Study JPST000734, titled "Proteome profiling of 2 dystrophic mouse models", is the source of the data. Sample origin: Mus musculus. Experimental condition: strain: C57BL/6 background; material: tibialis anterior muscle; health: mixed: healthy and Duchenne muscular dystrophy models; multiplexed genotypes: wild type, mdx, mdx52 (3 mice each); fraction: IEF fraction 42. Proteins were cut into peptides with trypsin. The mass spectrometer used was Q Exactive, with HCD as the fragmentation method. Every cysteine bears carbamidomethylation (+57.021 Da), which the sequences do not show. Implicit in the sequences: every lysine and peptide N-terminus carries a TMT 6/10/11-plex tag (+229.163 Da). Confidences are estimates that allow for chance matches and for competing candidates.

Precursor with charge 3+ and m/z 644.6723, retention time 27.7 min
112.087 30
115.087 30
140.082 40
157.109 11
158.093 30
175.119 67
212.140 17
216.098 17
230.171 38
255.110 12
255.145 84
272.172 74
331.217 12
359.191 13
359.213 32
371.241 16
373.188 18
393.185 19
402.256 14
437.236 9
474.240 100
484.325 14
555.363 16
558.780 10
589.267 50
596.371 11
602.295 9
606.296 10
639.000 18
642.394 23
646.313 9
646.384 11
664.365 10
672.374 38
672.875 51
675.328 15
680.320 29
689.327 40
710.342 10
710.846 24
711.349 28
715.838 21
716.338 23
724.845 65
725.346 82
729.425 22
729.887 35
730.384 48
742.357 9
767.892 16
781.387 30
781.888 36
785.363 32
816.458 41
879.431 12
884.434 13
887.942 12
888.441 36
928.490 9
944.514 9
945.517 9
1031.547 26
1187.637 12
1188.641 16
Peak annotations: 175.12 is y1 +R; 272.17 is y2 +P; 371.24 is y3 +V; 484.33 is y4 +L; 555.36 is y5 +A; 642.39 is y6 +S; 729.43 is y7 +S; 816.46 is y8 +S; 944.51 is y9 +Q; 1031.55 is y10 +S; 1187.64 is y12 +GV; 672.37 is y13++ +R; 729.89 is y14++ +D; 359.21 is b1 +E; 474.24 is b2 +D; 589.27 is b3 +D; 373.19 is b4++ +R; 558.78 is b8++; 602.30 is b9++ +S; 689.33 is b11++ +SS; 724.85 is b12++ +A; 781.39 is b13++ +L; 157.11 is y1-H2O; 158.09 is y1-NH3; 255.15 is y2-NH3; 785.36 is b5-NH3; 393.19 is b5-NH3++; 884.43 is b6-NH3; 680.32 is b11-H2O++; 715.84 is b12-H2O++; 716.34 is b12-NH3++; 331.22 is a1; 639.00 is parent-NH3+++; 216.10 is internal-SQ; 359.19 is internal-SSAL; 112.09 is R-NH3 immonium; 230.17 is cleaved tag; 672.88 is y13++ isotope; 725.35 is b12++ isotope; 730.38 is y14++ isotope; 781.89 is b13++ isotope; 945.52 is y9 isotope; 1188.64 is y12 isotope
Call: EDDRGVSQSSSALVPR (prob. 99%)
Mods: only the fixed ones | Elemental formula: C76[13C]4H135N24[15N]O30 | Protein match: Junctophilin-1 (Jph1, Q9ET80) | Protein positions: 567-582 | Observed mass: 1930.995 Da | Order taken from the database: G5-V6